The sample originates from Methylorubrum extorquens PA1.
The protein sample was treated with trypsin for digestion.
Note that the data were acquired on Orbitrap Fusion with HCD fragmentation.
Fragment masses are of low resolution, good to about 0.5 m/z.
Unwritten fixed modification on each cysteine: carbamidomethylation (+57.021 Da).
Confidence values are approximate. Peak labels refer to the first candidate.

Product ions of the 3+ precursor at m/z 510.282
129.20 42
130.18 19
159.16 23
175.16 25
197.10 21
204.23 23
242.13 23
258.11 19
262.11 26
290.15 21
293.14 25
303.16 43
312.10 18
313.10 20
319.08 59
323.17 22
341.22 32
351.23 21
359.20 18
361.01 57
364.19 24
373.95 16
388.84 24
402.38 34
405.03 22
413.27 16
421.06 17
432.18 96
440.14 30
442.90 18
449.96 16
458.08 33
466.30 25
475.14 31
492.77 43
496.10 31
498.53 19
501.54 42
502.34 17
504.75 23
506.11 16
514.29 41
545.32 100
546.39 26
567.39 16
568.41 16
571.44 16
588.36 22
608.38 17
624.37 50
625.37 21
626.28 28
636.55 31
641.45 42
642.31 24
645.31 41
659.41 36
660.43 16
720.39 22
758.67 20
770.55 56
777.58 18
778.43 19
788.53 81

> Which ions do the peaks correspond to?
788.53: y8, 624.37: b7-H2O, 303.16: y3, 129.20: y1-H2O, 514.29: b5, 659.41: y7, 402.38: y4, 242.13: b2, 204.23: y2, 625.37: b7-H2O 13C, 313.10: b3, 567.39: b6-H2O, 660.43: y7 13C

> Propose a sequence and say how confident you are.
QIASNAGVEGSIVVGK
Chance of being right: 0.99

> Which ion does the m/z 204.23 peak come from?
m/z: 204.23 | Ion: y2 | Description: the last 2 residues (GK), charge 1+

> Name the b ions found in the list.
b2, b3 and b5.